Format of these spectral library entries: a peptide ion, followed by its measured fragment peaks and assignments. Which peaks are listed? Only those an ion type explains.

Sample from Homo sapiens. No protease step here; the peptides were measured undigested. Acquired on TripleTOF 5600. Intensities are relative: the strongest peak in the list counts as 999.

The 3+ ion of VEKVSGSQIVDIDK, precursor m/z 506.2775
129.101 245 y1-H2O+
147.113 104 y1+
201.121 324 a2+
229.120 163 b2+
262.139 419 y2+
328.187 172 int(IVD)
357.212 129 b3+
375.220 350 y3+
408.222 114 b8++
490.248 211 y4+
589.322 999 y5+
702.410 517 y6+
709.375 95 y13++
797.404 159 b8-H2O+
815.422 280 b8+
917.504 123 y8+
928.512 207 b9+
1270.719 92 y12-H2O+
1288.725 164 y12+
1417.765 108 y13+
Probability correct: 99%